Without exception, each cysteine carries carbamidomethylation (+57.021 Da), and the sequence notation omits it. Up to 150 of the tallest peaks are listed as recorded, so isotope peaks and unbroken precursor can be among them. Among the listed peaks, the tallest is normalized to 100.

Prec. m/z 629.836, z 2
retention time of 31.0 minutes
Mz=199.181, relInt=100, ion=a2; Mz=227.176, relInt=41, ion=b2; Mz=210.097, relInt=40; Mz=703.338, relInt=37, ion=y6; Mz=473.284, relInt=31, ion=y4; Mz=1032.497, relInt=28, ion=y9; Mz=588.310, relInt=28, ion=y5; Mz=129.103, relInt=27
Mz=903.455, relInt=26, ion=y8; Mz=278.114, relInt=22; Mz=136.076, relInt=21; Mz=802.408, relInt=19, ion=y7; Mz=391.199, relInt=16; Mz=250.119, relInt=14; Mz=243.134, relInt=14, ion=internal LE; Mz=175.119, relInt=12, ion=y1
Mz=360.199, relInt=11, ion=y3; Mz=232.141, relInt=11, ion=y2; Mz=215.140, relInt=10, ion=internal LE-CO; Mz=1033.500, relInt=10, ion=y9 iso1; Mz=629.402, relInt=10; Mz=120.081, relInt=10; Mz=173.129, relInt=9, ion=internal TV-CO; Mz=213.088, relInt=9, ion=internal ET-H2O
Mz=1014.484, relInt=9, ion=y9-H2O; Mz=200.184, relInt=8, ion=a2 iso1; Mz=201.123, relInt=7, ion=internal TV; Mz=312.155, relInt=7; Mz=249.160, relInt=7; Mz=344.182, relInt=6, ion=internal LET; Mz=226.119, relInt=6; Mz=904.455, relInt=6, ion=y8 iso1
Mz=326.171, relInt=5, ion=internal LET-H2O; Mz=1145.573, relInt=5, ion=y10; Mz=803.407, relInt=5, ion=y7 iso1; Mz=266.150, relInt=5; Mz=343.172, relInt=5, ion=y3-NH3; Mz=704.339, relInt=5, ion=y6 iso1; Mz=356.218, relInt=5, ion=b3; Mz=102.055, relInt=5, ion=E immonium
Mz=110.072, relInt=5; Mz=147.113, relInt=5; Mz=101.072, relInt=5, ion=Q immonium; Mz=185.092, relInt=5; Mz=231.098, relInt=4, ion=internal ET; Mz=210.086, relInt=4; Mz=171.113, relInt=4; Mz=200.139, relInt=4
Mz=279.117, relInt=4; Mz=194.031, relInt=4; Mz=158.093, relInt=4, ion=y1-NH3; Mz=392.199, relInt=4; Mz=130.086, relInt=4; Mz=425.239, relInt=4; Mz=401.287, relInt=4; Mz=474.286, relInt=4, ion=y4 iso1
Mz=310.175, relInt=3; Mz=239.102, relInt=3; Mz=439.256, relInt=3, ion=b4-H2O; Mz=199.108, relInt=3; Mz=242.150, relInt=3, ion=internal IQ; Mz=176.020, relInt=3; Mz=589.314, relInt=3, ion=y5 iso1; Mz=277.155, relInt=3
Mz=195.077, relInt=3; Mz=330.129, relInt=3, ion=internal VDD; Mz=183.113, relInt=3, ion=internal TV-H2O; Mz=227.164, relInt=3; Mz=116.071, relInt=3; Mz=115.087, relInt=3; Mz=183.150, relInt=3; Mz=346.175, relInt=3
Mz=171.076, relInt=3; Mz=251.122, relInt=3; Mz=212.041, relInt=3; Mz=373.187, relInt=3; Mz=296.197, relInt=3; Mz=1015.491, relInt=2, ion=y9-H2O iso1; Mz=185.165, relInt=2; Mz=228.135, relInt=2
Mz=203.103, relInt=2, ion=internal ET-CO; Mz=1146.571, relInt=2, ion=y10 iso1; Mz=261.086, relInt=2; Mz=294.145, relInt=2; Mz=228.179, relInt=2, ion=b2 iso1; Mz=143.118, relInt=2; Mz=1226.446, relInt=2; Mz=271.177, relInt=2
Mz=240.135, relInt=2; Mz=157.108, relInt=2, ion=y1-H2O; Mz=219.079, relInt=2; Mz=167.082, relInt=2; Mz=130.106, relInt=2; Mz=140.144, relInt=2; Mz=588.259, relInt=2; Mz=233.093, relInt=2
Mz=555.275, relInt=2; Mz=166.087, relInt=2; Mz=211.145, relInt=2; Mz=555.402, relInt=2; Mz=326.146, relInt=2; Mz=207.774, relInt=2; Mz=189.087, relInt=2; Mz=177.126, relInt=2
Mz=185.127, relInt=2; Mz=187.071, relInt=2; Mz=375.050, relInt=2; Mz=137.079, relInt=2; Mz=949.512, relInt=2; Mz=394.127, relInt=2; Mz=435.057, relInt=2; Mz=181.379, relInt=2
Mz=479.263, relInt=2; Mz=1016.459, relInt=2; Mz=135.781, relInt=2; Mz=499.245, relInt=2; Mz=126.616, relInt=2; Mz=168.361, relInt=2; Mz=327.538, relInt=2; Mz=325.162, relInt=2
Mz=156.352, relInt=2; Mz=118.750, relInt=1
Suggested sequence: ILETVDDIQGR
Estimated probability: 0.99
Other candidates: n/a
Mods: none | Elemental formula: C53H91N15O20 | Explained intensity: 59% | Backbone bonds with an ion: 10 of 10 | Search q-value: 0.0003 | Stretches of unproven order: none

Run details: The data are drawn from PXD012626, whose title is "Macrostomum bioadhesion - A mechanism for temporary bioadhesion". Sample source (organism): Macrostomum lignano. Recorded for this sample: strain: DV1. Digest: trypsin. Recorded with HCD fragmentation (instrument: Q Exactive).